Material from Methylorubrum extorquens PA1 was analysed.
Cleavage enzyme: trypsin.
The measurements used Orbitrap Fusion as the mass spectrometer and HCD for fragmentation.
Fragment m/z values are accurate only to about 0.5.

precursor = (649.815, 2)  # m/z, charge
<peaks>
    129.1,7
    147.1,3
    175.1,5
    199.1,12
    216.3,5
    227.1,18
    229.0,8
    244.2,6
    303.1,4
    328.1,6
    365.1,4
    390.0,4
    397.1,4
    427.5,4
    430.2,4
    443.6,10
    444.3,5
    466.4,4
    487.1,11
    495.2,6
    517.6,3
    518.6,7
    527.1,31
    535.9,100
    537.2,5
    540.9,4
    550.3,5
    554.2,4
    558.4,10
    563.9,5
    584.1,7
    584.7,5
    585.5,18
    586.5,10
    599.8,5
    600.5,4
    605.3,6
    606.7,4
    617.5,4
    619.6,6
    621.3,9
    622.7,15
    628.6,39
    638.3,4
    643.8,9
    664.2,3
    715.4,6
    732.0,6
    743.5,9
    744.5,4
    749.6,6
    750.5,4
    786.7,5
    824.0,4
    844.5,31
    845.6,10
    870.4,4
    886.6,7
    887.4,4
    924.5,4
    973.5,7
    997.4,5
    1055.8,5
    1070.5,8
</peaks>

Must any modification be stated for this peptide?
No, none to report.

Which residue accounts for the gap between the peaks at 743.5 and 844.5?
Gap 101.0: threonine (T), residue mass 101.0.

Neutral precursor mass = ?
Multiplying (m/z − 1.00728) by 2 gives a neutral mass of 1297.615 Da.

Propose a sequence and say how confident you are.
1) IDPETGQAGPADK (confidence 99%)

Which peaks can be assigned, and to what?
| m/z | ion |
|---|---|
| 129.1 | y1-H2O |
| 147.1 | y1 |
| 229.0 | b2 |
| 244.2 | y2-H2O |
| 430.2 | y4 |
| 487.1 | y5 |
| 527.1 | y11-H2O 2+ |
| 535.9 | y11 2+ |
| 558.4 | y6 |
| 743.5 | y8 |
| 744.5 | y8 isotope |
| 844.5 | y9 |
| 845.6 | y9 isotope |
| 973.5 | y10 |
| 1070.5 | y11 |

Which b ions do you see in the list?
b2.